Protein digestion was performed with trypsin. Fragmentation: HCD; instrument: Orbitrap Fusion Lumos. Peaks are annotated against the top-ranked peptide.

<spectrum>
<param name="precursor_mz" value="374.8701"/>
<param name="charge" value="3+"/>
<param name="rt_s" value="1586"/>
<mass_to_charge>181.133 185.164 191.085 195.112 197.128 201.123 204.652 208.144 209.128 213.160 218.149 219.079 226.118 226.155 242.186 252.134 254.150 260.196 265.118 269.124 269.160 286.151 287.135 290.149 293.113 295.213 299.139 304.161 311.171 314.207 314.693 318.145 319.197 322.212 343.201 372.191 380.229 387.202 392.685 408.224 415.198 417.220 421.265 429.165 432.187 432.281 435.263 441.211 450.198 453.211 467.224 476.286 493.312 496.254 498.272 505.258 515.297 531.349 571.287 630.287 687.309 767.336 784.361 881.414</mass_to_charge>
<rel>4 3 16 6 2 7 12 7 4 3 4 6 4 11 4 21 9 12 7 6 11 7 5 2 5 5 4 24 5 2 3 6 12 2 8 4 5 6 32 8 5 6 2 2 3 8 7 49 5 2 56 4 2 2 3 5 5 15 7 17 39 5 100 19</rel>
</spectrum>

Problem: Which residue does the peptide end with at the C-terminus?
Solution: The residue is arginine (R).

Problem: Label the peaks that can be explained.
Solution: 195.11 (int PP); 226.16 (int KP); 242.19 (b2); 252.13 (int PPG); 265.12 (int YE-CO); 286.15 (y2-H2O); 287.14 (y2-NH3); 293.11 (int YE); 304.16 (y2); 318.15 (int PGY); 322.21 (b3-NH3); 380.23 (int KPPG); 392.69 (y6^2); 415.20 (int PPGY); 441.21 (y7^2); 450.20 (y3-NH3); 467.22 (y3); 476.29 (b5-NH3); 493.31 (b5); 496.25 (y8-H2O^2); 505.26 (y8^2); 630.29 (y4); 687.31 (y5); 767.34 (y6-NH3); 784.36 (y6); 881.41 (y7)

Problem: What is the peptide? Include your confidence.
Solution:
* IKPPGYYER [0.99]

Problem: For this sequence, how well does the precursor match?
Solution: The m/z calculates to 374.8696, so the error is +1.4 ppm.

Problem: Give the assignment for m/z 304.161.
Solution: The annotation at m/z 304.161 is y2, which stands for the last 2 residues (ER), charge 1+.

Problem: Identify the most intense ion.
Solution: Assignment for m/z 784.361: y6, i.e. the last 6 residues (PGYYER), charge 1+.